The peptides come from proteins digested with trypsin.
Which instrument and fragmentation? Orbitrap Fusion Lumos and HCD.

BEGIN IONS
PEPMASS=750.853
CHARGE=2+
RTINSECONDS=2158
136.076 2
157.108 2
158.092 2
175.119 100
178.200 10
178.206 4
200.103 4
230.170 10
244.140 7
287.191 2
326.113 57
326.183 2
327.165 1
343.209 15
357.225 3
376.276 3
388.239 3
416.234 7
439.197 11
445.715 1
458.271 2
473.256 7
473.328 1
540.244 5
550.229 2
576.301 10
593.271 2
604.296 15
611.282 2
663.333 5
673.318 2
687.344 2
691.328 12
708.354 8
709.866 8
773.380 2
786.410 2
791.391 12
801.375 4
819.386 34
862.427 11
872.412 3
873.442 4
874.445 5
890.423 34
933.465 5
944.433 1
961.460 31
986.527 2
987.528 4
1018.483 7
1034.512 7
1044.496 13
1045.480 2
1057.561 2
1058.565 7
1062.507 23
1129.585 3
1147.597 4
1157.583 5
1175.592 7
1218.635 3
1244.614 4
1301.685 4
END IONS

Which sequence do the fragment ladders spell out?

The precursor is at m/z 750.853, its charge is 2+, and its neutral mass is 1499.691 Da.

Starting from water plus a proton (19.018), the y series reads from the C-terminus:
y1 175.119: +156.101 = R
y2 326.113: +150.994 = C(+47.98)
y3 439.197: +113.084 = L/I
y4 540.244: +101.047 = T
y5 611.282: +71.038 = A
Spacing between the final y ion and MH+: 889.42 = unidentified residues

b series, reading in from the N-terminus, initial value a proton (1.007):
b1 287.191: +286.184 = G with the terminal +229.16
b2 416.234: +129.043 = E
b3 473.256: +57.022 = G
b4 604.296: +131.040 = M
b5 691.328: +87.032 = S
b6 819.386: +128.058 = Q
b7 890.423: +71.037 = A
b8 961.460: +71.037 = A
b9 1062.507: +101.047 = T
b10 1175.592: +113.085 = L/I
MH+ less water exceeds the last b ion by 307.10, corresponding to a gap that could be C(+57.02) + F

The spectrum is assigned to [+229.1629]-GEGMSQAATIC[+47.9847]R, calculated mass 1499.691 Da. The mass differences alone cannot distinguish L from I.

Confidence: 90%
Peak annotations:
157.108: y1-18
158.092: y1-17
175.119: y1
200.103: internal QA
230.170: whole tag
287.191: b1
326.113: y2
388.239: a2
416.234: b2
439.197: y3
473.256: b3
540.244: y4
576.301: a4
593.271: y5-18
604.296: b4
611.282: y5
663.333: a5
673.318: b5-18
691.328: b5
791.391: a6
801.375: b6-18
819.386: b6
862.427: a7
872.412: b7-18
890.423: b7
933.465: a8
944.433: b8-17
961.460: b8
1034.512: a9
1044.496: b9-18
1045.480: b9-17
1062.507: b9
1147.597: a10
1157.583: b10-18
1175.592: b10